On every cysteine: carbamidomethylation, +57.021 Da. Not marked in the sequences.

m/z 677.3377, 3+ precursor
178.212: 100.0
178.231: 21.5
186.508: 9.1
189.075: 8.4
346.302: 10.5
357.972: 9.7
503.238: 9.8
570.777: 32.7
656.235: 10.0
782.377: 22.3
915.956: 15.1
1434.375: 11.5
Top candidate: AQGPLPNQHSLK[GG]GM[Oxidation]EHR [tentative, 60%] / something unlisted [tentative, 40%]
Measured neutral mass: 2028.991 Da
Ion assignments: 782.377 = y12++, 915.956 = y15++

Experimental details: The sample comes from Homo sapiens. The proteins underwent trypsin digestion. Note that the data were acquired on Orbitrap Fusion Lumos with HCD fragmentation.